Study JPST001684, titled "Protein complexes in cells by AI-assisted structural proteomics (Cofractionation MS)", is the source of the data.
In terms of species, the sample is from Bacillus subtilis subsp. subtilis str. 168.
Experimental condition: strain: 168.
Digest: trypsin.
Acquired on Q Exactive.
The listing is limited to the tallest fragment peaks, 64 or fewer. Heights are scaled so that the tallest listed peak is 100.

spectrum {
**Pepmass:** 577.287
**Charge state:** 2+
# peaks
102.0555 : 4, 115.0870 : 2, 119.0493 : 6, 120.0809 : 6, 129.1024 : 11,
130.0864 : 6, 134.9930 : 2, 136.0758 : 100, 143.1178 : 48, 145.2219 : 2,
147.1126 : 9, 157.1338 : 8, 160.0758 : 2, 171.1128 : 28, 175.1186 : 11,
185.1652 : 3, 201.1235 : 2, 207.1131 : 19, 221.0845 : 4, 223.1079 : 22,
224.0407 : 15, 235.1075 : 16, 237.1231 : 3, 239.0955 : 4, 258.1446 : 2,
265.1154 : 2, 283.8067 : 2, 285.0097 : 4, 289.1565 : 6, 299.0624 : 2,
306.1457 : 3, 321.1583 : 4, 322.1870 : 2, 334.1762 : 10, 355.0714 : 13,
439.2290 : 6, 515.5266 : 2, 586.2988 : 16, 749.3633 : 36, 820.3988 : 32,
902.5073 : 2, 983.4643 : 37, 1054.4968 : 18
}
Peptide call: VAYAYFTYR, probability 99%
Modifications: none
Chemical formula: C57H76N12O14
Matched intensity: 74%
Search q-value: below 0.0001
Source protein: Transcription-repair-coupling factor (mfd, P37474)
Position in protein: 932-940
Taxon: Bacillus subtilis
Order not fixed by the main ion series: T7-Y8
Peak labels: 120.0809 = imm. F, 136.0758 = imm. Y, 143.1178 = a2, 171.1128 = b2, 175.1186 = y1, 207.1131 = int. AY-28, 235.1075 = int. AY, 306.1457 = int. AYA, 321.1583 = y2-17, 334.1762 = b3, 439.2290 = y3, 586.2988 = y4, 749.3633 = y5, 820.3988 = y6, 983.4643 = y7, 1054.4968 = y8